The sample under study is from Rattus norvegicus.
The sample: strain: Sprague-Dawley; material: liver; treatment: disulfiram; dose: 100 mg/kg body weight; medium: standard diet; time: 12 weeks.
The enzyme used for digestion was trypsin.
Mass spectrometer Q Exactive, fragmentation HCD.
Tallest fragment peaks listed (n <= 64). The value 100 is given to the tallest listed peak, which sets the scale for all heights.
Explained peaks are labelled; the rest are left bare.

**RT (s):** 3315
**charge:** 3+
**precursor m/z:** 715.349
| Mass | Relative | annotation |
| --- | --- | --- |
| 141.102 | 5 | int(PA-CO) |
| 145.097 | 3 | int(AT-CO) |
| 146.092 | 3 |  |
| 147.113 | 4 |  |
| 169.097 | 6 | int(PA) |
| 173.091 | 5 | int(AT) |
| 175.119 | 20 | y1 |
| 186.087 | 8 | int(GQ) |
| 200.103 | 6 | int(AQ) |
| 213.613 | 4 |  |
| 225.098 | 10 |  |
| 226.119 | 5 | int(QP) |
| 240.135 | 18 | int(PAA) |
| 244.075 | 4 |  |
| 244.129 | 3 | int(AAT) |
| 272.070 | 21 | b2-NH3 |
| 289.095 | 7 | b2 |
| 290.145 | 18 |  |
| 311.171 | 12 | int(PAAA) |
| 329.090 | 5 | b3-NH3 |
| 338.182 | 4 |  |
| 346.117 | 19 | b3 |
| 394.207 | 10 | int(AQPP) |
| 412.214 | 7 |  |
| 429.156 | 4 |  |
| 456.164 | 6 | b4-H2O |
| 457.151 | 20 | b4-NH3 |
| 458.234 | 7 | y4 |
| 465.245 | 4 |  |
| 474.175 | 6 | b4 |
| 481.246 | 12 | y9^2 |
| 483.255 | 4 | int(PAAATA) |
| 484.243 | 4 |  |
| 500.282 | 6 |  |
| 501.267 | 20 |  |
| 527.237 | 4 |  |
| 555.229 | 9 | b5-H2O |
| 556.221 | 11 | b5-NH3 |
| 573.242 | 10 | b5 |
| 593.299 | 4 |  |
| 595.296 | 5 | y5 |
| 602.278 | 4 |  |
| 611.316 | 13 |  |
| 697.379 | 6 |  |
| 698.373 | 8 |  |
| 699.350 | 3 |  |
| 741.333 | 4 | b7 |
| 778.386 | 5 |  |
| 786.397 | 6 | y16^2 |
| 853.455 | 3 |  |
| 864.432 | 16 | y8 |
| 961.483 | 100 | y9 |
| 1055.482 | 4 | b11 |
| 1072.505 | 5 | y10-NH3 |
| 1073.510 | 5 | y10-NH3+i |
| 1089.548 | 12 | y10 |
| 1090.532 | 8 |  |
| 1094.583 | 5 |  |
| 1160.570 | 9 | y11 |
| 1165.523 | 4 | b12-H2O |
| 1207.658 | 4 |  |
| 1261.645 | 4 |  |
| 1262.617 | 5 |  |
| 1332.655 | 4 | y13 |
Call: QC[Carbamidomethyl]GQVPAAATAQPPTAHGPER - confident
Formula: C89H142N30O30S | Observed mass: 2143.025 Da | Order not shown by the fragments: Q1-C2, P6-A7, A9-T10, P14-A16, G18-E20